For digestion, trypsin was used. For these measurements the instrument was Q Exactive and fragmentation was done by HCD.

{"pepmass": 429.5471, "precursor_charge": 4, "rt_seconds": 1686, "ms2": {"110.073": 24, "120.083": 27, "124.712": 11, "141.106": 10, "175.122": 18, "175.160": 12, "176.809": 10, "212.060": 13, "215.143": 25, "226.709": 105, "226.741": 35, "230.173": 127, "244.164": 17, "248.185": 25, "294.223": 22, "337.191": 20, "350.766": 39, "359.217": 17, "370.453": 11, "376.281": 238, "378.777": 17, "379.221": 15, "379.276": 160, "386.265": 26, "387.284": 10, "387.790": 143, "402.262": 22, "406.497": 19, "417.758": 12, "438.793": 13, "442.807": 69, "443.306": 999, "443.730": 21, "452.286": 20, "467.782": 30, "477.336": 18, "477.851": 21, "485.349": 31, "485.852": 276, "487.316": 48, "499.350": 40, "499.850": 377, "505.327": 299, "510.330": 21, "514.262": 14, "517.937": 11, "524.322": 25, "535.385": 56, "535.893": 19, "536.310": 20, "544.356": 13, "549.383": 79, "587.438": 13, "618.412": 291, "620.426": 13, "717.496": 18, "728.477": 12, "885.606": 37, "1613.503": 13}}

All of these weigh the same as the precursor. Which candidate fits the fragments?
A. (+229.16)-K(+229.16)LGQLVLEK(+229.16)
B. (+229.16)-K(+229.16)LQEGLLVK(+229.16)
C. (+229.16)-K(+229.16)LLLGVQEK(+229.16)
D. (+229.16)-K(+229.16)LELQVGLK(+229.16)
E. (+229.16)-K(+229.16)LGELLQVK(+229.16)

A = (+229.16)-K(+229.16)LGQLVLEK(+229.16). Matches (b and y ions) = 11 for A, 4 for B, 5 for C, 4 for D and 5 for E.

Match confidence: 0.99
Peak identities: 443.306 (b_4^2+), 499.850 (b_5^2+), 505.327 (y_2), 618.412 (y_3), 376.281 (y_1), 379.276 (b_3^2+), 230.173 (whole tag), 549.383 (b_6^2+), 487.316 (y_2-18), 350.766 (b_2^2+), 885.606 (b_4), 294.223 (b_1^2+), 244.164 (y_2-18^2+), 587.438 (b_1)